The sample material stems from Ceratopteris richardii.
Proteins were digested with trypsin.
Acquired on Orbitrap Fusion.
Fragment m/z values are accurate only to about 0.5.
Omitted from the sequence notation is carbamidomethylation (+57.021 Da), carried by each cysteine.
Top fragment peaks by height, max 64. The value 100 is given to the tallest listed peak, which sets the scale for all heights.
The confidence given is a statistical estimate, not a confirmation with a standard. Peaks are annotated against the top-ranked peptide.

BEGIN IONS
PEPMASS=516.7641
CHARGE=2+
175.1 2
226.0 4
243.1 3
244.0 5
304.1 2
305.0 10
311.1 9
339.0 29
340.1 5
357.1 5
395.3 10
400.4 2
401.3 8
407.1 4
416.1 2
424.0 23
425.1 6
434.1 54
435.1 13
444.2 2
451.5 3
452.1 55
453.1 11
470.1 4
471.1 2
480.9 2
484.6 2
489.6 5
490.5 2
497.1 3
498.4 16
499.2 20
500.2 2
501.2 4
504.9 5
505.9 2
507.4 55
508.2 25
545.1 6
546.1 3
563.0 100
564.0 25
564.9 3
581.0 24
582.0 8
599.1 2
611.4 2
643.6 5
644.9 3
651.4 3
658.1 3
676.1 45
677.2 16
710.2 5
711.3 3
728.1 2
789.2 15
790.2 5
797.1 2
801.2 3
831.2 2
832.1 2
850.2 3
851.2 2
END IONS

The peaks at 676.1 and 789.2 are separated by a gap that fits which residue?
Difference 113.1, in line with leucine or isoleucine (L/I) (residue mass 113.1).

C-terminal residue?
Lysine (K).

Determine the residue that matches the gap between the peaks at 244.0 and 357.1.
Spacing 113.1 -> leucine or isoleucine (L/I), residue mass 113.1.

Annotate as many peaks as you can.
b(2)-H2O 226.0 | b(2) 244.0 | y(3) 305.0 | b(3)-H2O 339.0 | b(3) 357.1 | y(7)²⁺ 395.3 | y(4)-H2O 416.1 | y(4) 434.1 | y(4) M+1 435.1 | y(8)²⁺ or b(4)-H2O 452.1 | b(4) 470.1 | prec-H2O²⁺ 507.4 | y(5)-H2O 545.1 | y(5) 563.0 | y(5) M+1 564.0 | b(5)-H2O 581.0 | b(5)-H2O M+1 582.0 | b(5) 599.1 | y(6) 676.1 | y(6) M+1 677.2 | b(6)-H2O 710.2 | b(6) 728.1 | y(7) 789.2 | y(7) M+1 790.2 | b(7)-H2O 797.1

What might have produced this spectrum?
ENLLEESAK - confident

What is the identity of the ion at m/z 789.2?
The ion y(7) gives the peak at m/z 789.2; it corresponds to the last 7 residues (LLEESAK), charge 1+.